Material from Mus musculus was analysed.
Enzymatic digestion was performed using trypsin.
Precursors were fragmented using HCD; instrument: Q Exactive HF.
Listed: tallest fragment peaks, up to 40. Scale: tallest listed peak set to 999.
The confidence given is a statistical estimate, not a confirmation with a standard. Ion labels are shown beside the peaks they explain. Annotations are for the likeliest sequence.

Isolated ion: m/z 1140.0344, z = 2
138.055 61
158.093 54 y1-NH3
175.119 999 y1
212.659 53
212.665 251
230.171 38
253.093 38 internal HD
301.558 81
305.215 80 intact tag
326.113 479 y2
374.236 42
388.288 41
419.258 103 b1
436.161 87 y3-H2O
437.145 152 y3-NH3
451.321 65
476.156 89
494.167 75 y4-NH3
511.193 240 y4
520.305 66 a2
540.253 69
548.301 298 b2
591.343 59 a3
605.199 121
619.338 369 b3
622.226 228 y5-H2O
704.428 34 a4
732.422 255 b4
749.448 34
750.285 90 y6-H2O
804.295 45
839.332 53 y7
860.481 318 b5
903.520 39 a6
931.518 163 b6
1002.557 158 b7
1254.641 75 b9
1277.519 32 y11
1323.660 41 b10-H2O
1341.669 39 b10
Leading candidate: (+304.21)-NEAIQAAHDSVAQEGQC(+47.98)R [90%]
Calculated mass: 2278.0569 Da
Mass error: -1.2 ppm
Matched intensity: 82%
From protein: Ubiquitin carboxyl-terminal hydrolase isozyme L1 (Uchl1, Q9R0P9)
Location: 136-153
Organism: Mus musculus
Observed mass: 2278.054 Da